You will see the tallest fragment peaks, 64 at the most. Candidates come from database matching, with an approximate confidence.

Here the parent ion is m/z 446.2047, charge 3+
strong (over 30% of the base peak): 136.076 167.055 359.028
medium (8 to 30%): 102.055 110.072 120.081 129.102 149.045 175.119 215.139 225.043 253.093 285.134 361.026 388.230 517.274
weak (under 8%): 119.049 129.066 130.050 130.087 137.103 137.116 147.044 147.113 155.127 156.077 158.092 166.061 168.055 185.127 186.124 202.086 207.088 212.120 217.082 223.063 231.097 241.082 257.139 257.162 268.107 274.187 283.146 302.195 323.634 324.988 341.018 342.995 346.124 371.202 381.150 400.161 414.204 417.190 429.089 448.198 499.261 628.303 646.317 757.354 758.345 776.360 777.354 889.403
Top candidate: YFHN(+0.98)QEENVR (prob. 65%); else YFHNQ(+0.98)EENVR (prob. 35%)
Observed mass: 1335.592 Da
Ion assignments, taking the likeliest candidate: 175.119 y1 | 274.187 y2 | 388.230 y3 | 517.274 y4 | 646.317 y5 | 889.403 y7 | 448.198 b3 | 158.092 y1-NH3 | 257.162 y2-NH3 | 371.202 y3-NH3 | 499.261 y4-H2O | 628.303 y5-H2O | 757.354 y6-NH3 | 283.146 a2 | 381.150 internal HN(+0.98)Q | 400.161 internal FHN(+0.98) | 102.055 immonium E | 110.072 immonium H | 120.081 immonium F | 136.076 immonium Y

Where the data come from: The sample was prepared from Homo sapiens. Recorded for this sample: material: breast tumour tissue (FFPE) spiked with super-SILAC mix. Fragmentation method: HCD.